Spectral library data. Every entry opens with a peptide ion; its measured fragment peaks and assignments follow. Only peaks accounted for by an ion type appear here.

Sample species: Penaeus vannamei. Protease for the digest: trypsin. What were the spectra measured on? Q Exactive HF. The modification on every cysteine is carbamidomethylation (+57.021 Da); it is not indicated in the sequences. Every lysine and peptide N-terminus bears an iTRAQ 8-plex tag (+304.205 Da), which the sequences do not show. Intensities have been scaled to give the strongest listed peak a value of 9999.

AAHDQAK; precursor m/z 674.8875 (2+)
mz[110.071] = 2344 (imm(H)), mz[376.243] = 9999 (b1), mz[419.282] = 1210 (a2),
mz[447.280] = 5599 (b2), mz[451.312] = 4323 (y1), mz[522.350] = 2059 (y2),
mz[584.339] = 1960 (b3), mz[633.384] = 1579 (y3-17), mz[650.406] = 2327 (y3),
mz[699.368] = 4032 (b4), mz[765.428] = 2427 (y4), mz[827.417] = 1848 (b5),
mz[898.456] = 1320 (b6), mz[902.495] = 2077 (y5), mz[973.531] = 1479 (y6)
Reliability: almost certain

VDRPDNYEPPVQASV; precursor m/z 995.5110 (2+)
mz[136.076] = 2137 (imm(Y)), mz[205.118] = 1437 (y2), mz[294.181] = 3213 (internal PPV),
mz[325.186] = 1936 (internal PVQ), mz[386.202] = 1420 (y4-18), mz[404.277] = 2009 (b1),
mz[422.240] = 5723 (internal PPVQ), mz[493.273] = 1581 (internal PPVQA), mz[519.306] = 2418 (b2),
mz[582.795] = 1463 (b7^2), mz[647.318] = 4110 (b8^2), mz[675.404] = 1251 (b3),
mz[695.846] = 9999 (b9^2), mz[697.386] = 8243 (y7), mz[744.373] = 1692 (b10^2),
mz[793.907] = 1556 (b11^2), mz[794.406] = 1719 (b11^2 isotope), mz[857.937] = 1295 (b12^2),
mz[858.438] = 2618 (b12^2 isotope), mz[887.489] = 4549 (b5), mz[1001.539] = 1068 (b6),
mz[1136.598] = 1269 (a7), mz[1164.592] = 1191 (b7), mz[1265.643] = 4409 (a8),
mz[1293.638] = 8885 (b8)
Reliability: almost certain

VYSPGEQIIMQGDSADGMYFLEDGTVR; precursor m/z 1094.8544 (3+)
mz[101.071] = 2307 (imm(Q)), mz[104.053] = 1716 (imm(M)), mz[136.076] = 5375 (imm(Y)),
mz[175.119] = 6118 (y1), mz[284.123] = 2178 (internal PGE), mz[301.114] = 1401 (internal QGD),
mz[404.278] = 8407 (b1), mz[412.182] = 4213 (internal PGEQ), mz[432.256] = 9950 (y4),
mz[547.282] = 3254 (y5), mz[567.342] = 5766 (b2), mz[636.363] = 2922 (b3-18),
mz[654.374] = 9599 (b3), mz[676.322] = 3313 (y6), mz[789.410] = 3039 (y7),
mz[936.480] = 4980 (y8), mz[937.488] = 5639 (b6), mz[1065.550] = 9999 (b7),
mz[1099.542] = 4704 (y9), mz[1178.635] = 6205 (b8), mz[1287.601] = 3574 (y11),
mz[1291.714] = 4494 (b9), mz[1402.618] = 2477 (y12), mz[1422.746] = 1566 (b10),
mz[1473.667] = 1415 (y13)
Reliability: almost certain